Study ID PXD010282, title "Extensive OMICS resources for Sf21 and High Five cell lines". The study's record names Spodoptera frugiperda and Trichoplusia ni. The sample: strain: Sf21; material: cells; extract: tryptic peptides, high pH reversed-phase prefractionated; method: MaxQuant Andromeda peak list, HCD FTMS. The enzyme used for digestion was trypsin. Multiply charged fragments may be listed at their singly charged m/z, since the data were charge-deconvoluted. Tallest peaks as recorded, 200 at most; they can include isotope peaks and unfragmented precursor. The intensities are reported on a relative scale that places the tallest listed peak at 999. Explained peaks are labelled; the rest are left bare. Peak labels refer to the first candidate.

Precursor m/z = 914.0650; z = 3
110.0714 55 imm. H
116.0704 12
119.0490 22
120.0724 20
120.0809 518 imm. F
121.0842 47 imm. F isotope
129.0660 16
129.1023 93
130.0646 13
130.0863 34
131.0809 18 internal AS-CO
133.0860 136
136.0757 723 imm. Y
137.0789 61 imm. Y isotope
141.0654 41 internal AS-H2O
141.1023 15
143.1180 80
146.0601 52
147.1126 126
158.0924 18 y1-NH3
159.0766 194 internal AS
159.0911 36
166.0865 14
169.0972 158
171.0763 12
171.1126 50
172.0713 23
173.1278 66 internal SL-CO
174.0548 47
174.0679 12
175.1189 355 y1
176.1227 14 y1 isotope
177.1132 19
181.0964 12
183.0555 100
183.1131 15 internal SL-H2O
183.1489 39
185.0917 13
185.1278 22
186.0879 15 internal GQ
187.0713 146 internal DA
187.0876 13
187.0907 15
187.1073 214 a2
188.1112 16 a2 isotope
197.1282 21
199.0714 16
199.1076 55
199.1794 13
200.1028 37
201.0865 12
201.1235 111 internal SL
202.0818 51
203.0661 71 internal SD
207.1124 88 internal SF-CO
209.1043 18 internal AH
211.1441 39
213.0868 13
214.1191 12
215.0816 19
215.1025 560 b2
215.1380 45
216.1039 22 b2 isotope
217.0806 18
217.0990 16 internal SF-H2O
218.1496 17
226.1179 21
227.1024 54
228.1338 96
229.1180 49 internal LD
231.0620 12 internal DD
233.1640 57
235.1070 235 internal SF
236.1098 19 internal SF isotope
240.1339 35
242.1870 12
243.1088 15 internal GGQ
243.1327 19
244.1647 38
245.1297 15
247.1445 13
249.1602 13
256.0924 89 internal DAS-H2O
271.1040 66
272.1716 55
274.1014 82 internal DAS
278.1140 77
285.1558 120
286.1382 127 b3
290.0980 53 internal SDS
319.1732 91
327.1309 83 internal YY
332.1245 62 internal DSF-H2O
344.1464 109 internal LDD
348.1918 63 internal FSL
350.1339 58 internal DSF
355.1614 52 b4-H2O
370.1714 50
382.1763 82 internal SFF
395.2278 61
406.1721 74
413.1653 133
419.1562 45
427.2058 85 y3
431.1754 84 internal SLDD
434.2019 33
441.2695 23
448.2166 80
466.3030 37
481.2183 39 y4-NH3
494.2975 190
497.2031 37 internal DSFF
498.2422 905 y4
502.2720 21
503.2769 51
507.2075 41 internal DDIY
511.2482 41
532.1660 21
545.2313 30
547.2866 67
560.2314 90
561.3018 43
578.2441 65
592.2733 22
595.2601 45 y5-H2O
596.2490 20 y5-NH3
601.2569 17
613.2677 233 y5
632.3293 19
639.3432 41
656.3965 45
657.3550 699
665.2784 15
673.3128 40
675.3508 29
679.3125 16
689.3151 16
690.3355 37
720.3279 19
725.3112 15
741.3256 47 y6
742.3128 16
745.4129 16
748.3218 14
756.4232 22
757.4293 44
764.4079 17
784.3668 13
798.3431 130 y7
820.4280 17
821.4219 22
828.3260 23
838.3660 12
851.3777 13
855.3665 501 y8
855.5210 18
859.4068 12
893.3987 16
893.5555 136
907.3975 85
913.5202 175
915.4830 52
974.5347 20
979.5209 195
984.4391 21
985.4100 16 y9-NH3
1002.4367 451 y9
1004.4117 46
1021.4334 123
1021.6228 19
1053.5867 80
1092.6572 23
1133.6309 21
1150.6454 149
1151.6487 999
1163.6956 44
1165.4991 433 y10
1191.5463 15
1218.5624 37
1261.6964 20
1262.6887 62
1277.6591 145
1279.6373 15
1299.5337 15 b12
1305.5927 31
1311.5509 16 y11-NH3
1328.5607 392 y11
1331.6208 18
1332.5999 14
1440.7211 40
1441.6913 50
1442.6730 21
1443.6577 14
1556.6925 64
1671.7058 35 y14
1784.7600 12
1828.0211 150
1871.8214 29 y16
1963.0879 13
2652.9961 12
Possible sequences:
- VDASDSFFSLDDIYYFGGQN[+0.9840]AHDR | 99%
PTMs: deamidation on N20
Backbone bonds with an ion: 15 of 23
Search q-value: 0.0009
Precursor neutral mass: 2739.173 Da